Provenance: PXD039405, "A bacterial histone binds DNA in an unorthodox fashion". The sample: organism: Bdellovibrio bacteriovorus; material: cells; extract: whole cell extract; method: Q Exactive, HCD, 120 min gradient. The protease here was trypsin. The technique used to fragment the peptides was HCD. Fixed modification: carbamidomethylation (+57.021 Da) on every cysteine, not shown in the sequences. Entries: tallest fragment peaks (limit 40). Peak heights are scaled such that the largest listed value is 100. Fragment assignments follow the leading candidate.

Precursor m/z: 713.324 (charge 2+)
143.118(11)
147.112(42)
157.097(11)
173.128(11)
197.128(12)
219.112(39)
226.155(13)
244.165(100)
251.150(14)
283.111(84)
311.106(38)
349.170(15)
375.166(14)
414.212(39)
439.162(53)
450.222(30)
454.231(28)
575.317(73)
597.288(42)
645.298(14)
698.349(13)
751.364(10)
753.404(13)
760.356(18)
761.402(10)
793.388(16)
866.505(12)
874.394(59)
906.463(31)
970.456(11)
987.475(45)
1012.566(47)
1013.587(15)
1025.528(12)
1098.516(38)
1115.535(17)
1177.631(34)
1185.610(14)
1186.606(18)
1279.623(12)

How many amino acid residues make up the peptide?
11 residues long.

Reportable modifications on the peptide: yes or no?
Yes. Mods: oxidation on M1.

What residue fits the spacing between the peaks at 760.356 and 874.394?
Measured gap 114.038 versus residue mass 114.043: a match to asparagine (N).

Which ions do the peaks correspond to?
y1 (147.11); a2 (283.11); b2 (311.11); y3 (349.17); b3-CH4SO (375.17); b3 (439.16); y4 (450.22); y5 (597.29); y6 (760.36); y7 (874.39); y8-NH3 (970.46); y8 (987.48); y9-NH3 (1098.52); y9 (1115.54)

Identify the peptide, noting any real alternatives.
M[+15.9949]YQINYFTSDK
Probability: 99%

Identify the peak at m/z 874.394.
m/z 874.394 = y7; the last 7 residues (NYFTSDK), charge 1+.

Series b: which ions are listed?
b2 and b3.